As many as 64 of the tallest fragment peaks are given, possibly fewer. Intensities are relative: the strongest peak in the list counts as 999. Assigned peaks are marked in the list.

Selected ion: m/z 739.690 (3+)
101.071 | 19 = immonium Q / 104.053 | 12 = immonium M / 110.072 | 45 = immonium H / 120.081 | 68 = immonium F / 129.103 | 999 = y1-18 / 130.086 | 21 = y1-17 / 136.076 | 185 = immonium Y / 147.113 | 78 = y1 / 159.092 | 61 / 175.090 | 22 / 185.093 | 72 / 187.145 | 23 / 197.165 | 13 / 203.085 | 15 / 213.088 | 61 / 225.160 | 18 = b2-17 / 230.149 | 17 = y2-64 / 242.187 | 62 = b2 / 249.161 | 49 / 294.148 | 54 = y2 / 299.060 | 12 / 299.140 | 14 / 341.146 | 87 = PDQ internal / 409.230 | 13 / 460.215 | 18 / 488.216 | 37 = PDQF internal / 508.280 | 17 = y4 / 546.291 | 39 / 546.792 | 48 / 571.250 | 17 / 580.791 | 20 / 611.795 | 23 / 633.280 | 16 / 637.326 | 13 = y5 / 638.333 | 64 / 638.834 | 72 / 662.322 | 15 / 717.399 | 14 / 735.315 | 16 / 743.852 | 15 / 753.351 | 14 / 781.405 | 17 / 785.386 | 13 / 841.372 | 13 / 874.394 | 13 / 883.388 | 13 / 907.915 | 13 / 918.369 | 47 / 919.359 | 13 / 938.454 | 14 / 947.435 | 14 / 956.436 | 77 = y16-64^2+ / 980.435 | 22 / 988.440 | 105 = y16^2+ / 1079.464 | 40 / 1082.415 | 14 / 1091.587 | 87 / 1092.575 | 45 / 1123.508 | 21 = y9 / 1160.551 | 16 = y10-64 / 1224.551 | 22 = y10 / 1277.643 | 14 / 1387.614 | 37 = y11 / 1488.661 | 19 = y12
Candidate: IKPDQFTYTSDHFETIM[Oxidation]K [0.99]
Chemical formula: C100H149N23O32S; Theoretical neutral mass: 2216.0460 Da; Intensity explained: 64%; Bond coverage: 9 of 17; Species: Homo sapiens; Residues the ladder does not order: I1-K2, P3-F6, S10-F13, T15-I16

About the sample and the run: Sample source (organism): Homo sapiens. Conditions of this sample: material: cell line. The fragmentation method was HCD.